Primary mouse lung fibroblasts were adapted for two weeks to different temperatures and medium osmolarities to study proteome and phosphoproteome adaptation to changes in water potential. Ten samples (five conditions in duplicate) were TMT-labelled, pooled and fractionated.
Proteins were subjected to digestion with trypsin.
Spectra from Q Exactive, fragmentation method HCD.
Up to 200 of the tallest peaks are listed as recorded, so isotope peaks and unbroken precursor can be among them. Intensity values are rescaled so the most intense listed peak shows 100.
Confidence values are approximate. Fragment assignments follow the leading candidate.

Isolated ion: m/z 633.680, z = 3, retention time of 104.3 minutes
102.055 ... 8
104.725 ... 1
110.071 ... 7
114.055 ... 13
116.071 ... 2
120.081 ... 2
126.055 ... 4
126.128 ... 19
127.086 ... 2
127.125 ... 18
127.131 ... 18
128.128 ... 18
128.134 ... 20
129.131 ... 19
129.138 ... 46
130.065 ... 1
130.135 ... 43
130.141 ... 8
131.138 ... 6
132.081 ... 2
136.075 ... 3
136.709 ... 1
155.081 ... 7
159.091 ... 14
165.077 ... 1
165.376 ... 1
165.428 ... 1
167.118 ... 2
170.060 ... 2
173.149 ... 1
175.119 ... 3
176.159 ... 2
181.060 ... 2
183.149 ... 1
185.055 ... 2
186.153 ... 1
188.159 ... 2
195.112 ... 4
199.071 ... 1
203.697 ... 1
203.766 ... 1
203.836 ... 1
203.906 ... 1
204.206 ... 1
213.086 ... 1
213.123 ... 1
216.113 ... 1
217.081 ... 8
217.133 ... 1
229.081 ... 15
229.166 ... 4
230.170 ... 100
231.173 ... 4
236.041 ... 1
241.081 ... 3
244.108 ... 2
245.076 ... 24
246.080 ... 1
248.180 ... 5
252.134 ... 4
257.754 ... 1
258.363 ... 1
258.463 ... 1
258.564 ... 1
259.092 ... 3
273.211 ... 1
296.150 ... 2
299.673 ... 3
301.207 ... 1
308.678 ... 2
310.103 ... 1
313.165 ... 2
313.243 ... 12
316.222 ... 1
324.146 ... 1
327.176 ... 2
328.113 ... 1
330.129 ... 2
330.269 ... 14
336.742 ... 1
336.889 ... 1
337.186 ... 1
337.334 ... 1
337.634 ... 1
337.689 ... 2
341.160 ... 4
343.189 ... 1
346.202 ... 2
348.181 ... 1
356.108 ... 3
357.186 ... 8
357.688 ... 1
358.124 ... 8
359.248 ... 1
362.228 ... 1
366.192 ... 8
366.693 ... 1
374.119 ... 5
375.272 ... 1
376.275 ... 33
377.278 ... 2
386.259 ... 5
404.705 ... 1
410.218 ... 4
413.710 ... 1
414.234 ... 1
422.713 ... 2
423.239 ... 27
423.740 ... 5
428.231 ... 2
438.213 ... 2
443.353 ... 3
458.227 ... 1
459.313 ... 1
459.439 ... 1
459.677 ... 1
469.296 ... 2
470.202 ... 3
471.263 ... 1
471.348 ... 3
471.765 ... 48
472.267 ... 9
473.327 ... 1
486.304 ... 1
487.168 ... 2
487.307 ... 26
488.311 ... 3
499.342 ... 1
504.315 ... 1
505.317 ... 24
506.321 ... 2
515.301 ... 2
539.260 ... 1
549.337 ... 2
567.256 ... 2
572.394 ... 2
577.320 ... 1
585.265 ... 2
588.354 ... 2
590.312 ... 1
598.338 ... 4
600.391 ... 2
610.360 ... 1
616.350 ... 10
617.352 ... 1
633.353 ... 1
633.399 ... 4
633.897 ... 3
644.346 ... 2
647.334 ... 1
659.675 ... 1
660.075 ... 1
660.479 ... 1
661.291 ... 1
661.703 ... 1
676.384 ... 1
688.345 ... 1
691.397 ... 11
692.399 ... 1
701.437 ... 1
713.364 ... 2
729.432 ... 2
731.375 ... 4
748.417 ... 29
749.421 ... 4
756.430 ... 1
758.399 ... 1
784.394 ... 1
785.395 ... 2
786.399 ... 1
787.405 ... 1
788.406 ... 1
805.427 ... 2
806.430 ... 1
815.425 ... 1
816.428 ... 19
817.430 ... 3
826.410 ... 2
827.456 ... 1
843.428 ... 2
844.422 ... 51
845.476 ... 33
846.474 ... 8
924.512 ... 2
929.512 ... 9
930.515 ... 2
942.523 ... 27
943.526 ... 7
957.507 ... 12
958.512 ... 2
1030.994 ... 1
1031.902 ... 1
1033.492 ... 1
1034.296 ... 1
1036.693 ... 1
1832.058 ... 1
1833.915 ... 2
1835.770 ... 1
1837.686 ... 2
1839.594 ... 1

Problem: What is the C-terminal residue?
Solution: That is lysine (K).

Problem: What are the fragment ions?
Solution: y1 (376.275), y2 (505.317), y3 (691.397), y3^2+ (346.202), y4 (748.417), y5 (845.476), y5^2+ (423.239), y6 (942.523), y6^2+ (471.765), b1 (114.055), b2 (229.081), b3 (358.124), b4 (487.168), b5 (844.422), b5^2+ (422.713), b6 (957.507), y1-NH3 (359.248), y2-H2O (487.307), y3-NH3^2+ (337.689), y5-H2O (827.456), y5-H2O^2+ (414.234), y6-H2O (924.512), b5-H2O (826.410), b5-H2O^2+ (413.710), a3 (330.129), a5 (816.428), a6 (929.512), int(PG-CO) (127.086), int(PG) (155.081), int(PP-CO) (167.118), int(PP) (195.112), int(GW-CO) (216.113), int(DE-CO) (217.081), int(EE-H2O) (241.081), int(GW) (244.108), int(DE) (245.076), int(PPG) (252.134), int(EE) (259.092), int(PGW) (341.160), int(DEE-H2O) (356.108), int(DEE) (374.119), int(PPGW) (438.213), int(K[+229.1629]L-CO) (443.353), int(PGWE) (470.202), int(K[+229.1629]L) (471.348), int(PPGWE) (567.256), int(EEK[+229.1629]-H2O) (598.338), int(EK[+229.1629]L) (600.391), int(EEK[+229.1629]) (616.350), int(EEK[+229.1629]L) (729.432), int(DEEK[+229.1629]) (731.375), imm. E (102.055), imm. W (159.091), tag ion (230.170), tag reporter (126.128), tag reporter (127.125), tag reporter (127.131), tag reporter (128.128), tag reporter (128.134), tag reporter (129.131), tag reporter (129.138), tag reporter (130.135), tag reporter (130.141), tag reporter (131.138), tag ion isotope (231.173), int(DE) isotope (246.080), y1 isotope (377.278), y5^2+ isotope (423.740), y6^2+ isotope (472.267), y2-H2O isotope (488.311), y2 isotope (506.321), int(EEK[+229.1629]) isotope (617.352), y3 isotope (692.399), y4 isotope (749.421), a5 isotope (817.430), y5 isotope (846.474), a6 isotope (930.515), y6 isotope (943.526), b6 isotope (958.512)

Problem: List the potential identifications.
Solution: [+42.0106]-ADEEK[+229.1629]LPPGWEK[+229.1629] (99%)

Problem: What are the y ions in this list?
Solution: y1, y2, y3, y4, y5 and y6.

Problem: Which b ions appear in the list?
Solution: b1, b2, b3, b4, b5 and b6.

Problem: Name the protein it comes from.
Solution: Peptidyl-prolyl cis-trans isomerase NIMA-interacting 1 (Pin1, Q9QUR7), residues 2 to 13.

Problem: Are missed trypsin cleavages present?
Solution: Yes; the enzyme missed 1, after K5.